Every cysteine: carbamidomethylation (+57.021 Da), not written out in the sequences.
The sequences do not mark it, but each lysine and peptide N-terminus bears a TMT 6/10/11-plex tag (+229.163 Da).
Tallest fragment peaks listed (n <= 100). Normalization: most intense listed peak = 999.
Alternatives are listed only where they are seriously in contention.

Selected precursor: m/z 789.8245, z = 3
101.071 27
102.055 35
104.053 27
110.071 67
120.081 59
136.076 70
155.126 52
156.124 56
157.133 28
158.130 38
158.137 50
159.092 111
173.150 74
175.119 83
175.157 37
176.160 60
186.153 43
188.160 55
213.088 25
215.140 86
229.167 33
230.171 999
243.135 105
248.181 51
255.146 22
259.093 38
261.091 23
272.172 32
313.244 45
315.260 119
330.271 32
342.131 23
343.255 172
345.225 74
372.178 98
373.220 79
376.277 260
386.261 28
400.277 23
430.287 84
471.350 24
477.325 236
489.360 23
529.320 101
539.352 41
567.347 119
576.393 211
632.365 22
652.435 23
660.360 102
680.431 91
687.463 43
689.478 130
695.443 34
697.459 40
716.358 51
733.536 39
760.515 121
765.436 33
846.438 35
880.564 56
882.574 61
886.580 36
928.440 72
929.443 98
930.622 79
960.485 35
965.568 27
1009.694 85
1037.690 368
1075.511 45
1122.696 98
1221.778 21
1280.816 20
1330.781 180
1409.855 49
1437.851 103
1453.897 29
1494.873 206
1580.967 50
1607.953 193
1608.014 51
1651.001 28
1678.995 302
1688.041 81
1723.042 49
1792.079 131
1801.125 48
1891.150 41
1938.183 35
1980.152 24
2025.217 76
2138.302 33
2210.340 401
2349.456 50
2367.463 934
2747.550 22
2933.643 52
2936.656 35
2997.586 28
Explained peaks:
Imm-E: 102.055
Imm-H: 110.071
tag ion: 230.171
a1: 315.260
b1: 343.255
y1: 376.277
b2: 430.287
y2: 477.325
a3: 539.352
b3: 567.347
y3: 576.393
a4: 652.435
b4: 680.431
y4: 689.478
int SHLK: 695.443
y5: 760.515
y7: 930.622
a5: 1009.694
b5: 1037.690
b7: 1221.778
y11: 1330.781
a9: 1409.855
b9: 1437.851
b10: 1494.873
b11: 1607.953
a12: 1651.001
b12: 1678.995
y12: 1688.041
b13: 1792.079
y13: 1801.125
b14: 1891.150
y14: 1938.183
y15: 2025.217
p: 2367.463
Best match: LSHLKPSSEGLAIVTK
Confidence: 99%
Modifications: only the fixed ones
Calculated monoisotopic mass: 2366.4506 Da
Precursor mass error: +0.5 ppm
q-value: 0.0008
From protein: RNA-binding protein RO60 (RO60, P10155)
Position in protein: 185-200

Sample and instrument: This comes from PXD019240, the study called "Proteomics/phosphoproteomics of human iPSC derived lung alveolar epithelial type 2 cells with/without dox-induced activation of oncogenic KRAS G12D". The sample originates from Homo sapiens. Sample conditions: strain: iPSC line with NKX2-1 GFP and SFTPC tdTomato reporters; material: iPSC-derived alveolar epithelial type 2 cells; genotype: doxycycline-inducible KRAS G12D in AAVS1; extract: whole proteome; tmt mix: doxycycline vs vehicle. Protein digestion was performed with trypsin. Recorded on Q Exactive HF-X. Fragment m/z values are singly charged equivalents where a charge could be assigned, and as recorded otherwise.